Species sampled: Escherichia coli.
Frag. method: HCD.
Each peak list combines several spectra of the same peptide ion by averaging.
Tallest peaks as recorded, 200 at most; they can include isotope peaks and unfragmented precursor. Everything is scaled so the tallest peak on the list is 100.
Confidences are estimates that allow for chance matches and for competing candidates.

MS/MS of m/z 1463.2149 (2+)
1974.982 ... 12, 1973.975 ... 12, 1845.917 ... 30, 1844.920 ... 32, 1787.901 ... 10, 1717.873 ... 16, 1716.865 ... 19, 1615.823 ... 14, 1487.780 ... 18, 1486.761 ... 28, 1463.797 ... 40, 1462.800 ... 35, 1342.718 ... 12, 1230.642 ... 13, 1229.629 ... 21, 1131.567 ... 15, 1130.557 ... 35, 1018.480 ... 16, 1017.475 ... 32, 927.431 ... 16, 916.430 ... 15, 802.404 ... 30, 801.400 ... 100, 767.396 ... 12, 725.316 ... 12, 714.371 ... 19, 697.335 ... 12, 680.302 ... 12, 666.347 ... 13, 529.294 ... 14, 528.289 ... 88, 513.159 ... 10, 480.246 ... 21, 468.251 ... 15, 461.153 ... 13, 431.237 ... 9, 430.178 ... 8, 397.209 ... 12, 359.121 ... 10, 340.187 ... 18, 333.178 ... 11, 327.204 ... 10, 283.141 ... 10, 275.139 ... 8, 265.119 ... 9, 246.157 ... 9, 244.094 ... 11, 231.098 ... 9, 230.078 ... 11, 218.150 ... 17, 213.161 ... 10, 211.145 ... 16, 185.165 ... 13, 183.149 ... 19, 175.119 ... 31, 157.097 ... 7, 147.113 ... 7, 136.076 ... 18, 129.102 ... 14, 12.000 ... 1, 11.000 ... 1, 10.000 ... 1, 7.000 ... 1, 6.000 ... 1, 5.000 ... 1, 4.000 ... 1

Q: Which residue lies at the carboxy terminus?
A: Arginine [R].

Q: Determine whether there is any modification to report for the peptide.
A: No modifications to list.

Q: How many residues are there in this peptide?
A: A total of 28 residues.

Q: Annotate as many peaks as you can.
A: 175.119 y1+, 183.149 internal PL-CO, 185.165 a2+, 211.145 internal PL, 213.161 b2+, 230.078 internal DN, 231.098 internal TE, 244.094 internal NE, 246.157 y2+, 283.141 internal PGQ, 340.187 internal PLE, 359.121 internal DNE, 397.209 internal PLEG, 431.237 y4+, 468.251 internal PLEGA, 528.289 y5+, 529.294 y5+ M+1, 697.335 y6-NH3+, 714.371 y6+, 725.316 b7-NH3+, 801.400 y7+, 802.404 y7+ M+1, 916.430 y8+, 1017.475 y9+, 1018.480 y9+ M+1, 1130.557 y10+, 1131.567 y10+ M+1, 1229.629 y11+, 1230.642 y11+ M+1, 1342.718 y12+, 1486.761 y14+, 1487.780 y14+ M+1, 1615.823 y15+, 1716.865 y16+, 1717.873 y16+ M+1, 1787.901 y17+, 1844.920 y18+, 1845.917 y18+ M+1, 1973.975 y19+, 1974.982 y19+ M+1

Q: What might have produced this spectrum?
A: LVDNEGNPLEGATEGSLVITDSWPGQAR (near certain)

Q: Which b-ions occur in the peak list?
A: b2.

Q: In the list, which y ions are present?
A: y1, y2, y4, y5, y6, y7, y8, y9, y10, y11, y12, y14, y15, y16, y17, y18 and y19.